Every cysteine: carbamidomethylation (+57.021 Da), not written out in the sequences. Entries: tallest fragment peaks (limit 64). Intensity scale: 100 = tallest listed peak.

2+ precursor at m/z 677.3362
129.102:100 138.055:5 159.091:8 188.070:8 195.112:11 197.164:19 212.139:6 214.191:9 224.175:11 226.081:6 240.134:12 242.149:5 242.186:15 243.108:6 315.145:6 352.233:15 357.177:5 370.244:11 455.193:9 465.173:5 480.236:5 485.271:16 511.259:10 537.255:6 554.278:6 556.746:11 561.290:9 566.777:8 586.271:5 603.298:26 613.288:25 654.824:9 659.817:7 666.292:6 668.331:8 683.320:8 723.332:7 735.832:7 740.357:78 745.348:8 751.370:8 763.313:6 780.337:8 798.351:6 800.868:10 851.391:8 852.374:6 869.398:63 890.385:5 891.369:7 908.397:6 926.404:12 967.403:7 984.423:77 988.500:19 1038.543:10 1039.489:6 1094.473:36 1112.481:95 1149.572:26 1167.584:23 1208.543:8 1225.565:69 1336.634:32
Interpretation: KLQDEHRNQW
Certainty: confident, 99%
Lower-ranked matches: none
Modifications: none | Elemental formula: C58H88N20O18 | Precursor error: -0.5 ppm | Explained intensity: 63% | Peptide ends: one end was not made by the enzyme | Residues whose order the peaks leave open: R7-N8
Peak assignments:
603.298	y4
740.357	y5 +H
869.398	y6 +E
984.423	y7 +D
1112.481	y8 +Q
556.746	y8²⁺
1225.565	y9 +L
613.288	y9²⁺
242.186	b2 +KL
370.244	b3 +Q
485.271	b4 +D
751.370	b6 +EH
511.259	b8²⁺ +RN
1149.572	b9 +Q
315.145	y2-H2O
586.271	y4-NH3
723.332	y5-NH3
851.391	y6-H2O
852.374	y6-NH3
967.403	y7-NH3
1094.473	y8-H2O
1208.543	y9-NH3
224.175	b2-H2O
352.233	b3-H2O
566.777	b9-NH3²⁺
214.191	a2
668.331	p-H2O²⁺
242.149	int. LQ
243.108	int. NQ
357.177	int. LQD
159.091	imm. W

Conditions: This one is from Caenorhabditis elegans. Proteins were cut into peptides with chymotrypsin.